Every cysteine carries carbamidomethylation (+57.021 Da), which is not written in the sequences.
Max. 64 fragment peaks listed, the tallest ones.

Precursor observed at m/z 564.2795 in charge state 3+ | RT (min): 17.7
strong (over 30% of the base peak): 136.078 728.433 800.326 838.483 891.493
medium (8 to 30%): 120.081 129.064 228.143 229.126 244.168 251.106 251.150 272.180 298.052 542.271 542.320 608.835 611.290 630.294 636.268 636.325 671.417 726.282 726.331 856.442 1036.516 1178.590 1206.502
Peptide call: HFTDGGGQYGSLNLPK, 0.90
Modified residues: none
Chemical formula: C75H111N21O24
Error: +3.3 ppm
Share of listed intensity explained: 48%
Backbone bonds with an ion: 5 of 15
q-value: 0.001
Measured neutral mass: 1689.817 Da
Order taken from the database: H1-D4, G5-Q8, S11-L14, P15-K16
Fragment assignments: 120.081 (immonium F), 136.078 (immonium Y), 244.168 (y2), 251.106 (b4++), 671.417 (y6), 728.433 (y7), 800.326 (b8), 891.493 (y8)

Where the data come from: Cleaved with trypsin. The data come from TripleTOF 6600+.